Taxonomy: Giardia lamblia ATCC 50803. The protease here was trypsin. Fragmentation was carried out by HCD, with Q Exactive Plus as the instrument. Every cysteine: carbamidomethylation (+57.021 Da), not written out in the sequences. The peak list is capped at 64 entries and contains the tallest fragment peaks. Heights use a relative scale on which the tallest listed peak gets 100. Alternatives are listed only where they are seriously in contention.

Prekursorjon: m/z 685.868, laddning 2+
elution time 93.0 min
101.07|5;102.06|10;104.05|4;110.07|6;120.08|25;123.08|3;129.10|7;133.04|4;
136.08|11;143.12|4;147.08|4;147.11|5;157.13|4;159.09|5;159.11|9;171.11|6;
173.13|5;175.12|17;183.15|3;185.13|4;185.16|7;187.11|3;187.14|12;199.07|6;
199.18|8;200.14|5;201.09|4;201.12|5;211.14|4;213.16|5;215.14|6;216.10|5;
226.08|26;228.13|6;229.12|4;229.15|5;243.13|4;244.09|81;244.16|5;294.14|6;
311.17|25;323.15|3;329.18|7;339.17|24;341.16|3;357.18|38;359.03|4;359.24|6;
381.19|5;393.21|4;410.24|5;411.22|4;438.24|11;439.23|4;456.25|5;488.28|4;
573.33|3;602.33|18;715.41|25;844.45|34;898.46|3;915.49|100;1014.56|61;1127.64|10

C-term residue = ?
Arginine [R].

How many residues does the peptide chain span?
A total of 12 residues.

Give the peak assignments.
102.06 a1, 143.12 int. VA-CO, 157.13 int. AL-CO, 171.11 int. VA, 175.12 y1, 185.13 int. AL, 185.16 int. IV-CO, 200.14 int. NI-CO, 201.09 int. AE, 213.16 int. IV, 215.14 int. EL-CO, 216.10 a2, 226.08 b2-H2O, 228.13 int. NI, 243.13 int. EL, 244.09 b2, 329.18 a3, 339.17 b3-H2O, 357.18 b3, 359.24 y3, 438.24 b4-H2O, 456.25 b4, 488.28 y4, 602.33 y5, 715.41 y6, 844.45 y7, 898.46 y8-NH3, 915.49 y8, 1014.56 y9, 1127.64 y10

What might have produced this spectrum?
1) ENIVAELNEALR - near certain, 99%

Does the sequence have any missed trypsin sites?
No.